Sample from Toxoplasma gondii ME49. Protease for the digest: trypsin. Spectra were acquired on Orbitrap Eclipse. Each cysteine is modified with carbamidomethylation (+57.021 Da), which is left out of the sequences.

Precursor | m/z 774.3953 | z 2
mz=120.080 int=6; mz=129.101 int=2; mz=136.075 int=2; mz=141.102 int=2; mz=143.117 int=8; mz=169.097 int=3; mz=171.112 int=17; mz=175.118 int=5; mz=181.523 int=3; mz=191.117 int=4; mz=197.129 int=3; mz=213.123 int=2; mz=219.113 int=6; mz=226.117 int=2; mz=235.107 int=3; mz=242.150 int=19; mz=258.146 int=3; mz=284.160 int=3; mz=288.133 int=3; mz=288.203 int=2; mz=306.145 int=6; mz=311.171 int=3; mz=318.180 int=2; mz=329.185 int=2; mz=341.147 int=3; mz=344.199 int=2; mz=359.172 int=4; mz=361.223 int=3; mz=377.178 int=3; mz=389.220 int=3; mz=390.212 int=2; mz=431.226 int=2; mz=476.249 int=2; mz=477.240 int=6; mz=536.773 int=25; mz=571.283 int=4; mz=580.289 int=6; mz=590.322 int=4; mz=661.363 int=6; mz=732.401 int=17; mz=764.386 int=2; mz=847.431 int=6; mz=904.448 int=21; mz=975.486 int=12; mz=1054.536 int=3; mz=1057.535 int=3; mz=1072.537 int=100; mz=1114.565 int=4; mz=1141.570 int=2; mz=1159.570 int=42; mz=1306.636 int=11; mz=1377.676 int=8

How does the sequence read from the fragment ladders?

The precursor's neutral mass is 1546.776 Da, given m/z 774.3953 and charge 2+.

Reading from the C-terminal end, the y series starts at water plus a proton (19.018):
y1 175.118: +156.100 = R
y(n) 390.212: +215.094 = tentatively N + T, or Q + S, order unknown
y(n) 477.240: +87.028 = S
y(n) 590.322: +113.082 = L/I
y(n) 661.363: +71.041 = A
y(n) 732.401: +71.038 = A
y(n) 847.431: +115.030 = D
y(n) 904.448: +57.017 = G
y(n) 975.486: +71.038 = A
y(n) 1072.537: +97.051 = P
y(n) 1159.570: +87.033 = S
y(n) 1306.636: +147.066 = F
y(n) 1377.676: +71.040 = A
Gap between the last y ion and the whole peptide (MH+): 170.11 = tentatively A + V, or G + L/I, order unknown

b ladder, read from the N-terminal end, beginning with a proton (1.007):
b2 171.112: +170.105 = tentatively A + V, or G + L/I, order unknown
b3 242.150: +71.038 = A
b4 389.220: +147.070 = F
b5 476.249: +87.029 = S

That gives {170.105}AFSPAGDAALS{215.094}R; these steps do not settle the rest. L is written for L/I.

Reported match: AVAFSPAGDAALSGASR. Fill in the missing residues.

AV accounts for the 170.105 gap (calc. 170.106).
GAS accounts for the 215.094 gap (calc. 215.091).
Whole peptide: calculated 1546.774 Da, measured 1546.776.

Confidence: 99%
Assigned peaks:
120.080 immonium F
141.102 internal PA-CO
143.117 a(2)
169.097 internal PA
171.112 b(2)
175.118 y(1)
191.117 internal AF-CO
219.113 internal AF
226.117 internal PAG
235.107 internal FS
242.150 b(3)
258.146 internal LSG
288.133 internal AFS-H2O
306.145 internal AFS
318.180 internal VAF
341.147 internal PAGD
361.223 a(4)
389.220 b(4)
390.212 y(4)
476.249 b(5)
477.240 y(5)
536.773 y(12) 2+
571.283 y(13)-H2O 2+
580.289 y(13) 2+
590.322 y(6)
661.363 y(7)
732.401 y(8)
847.431 y(9)
904.448 y(10)
975.486 y(11)
1054.536 y(12)-H2O
1072.537 y(12)
1141.570 y(13)-H2O
1159.570 y(13)
1306.636 y(14)
1377.676 y(15)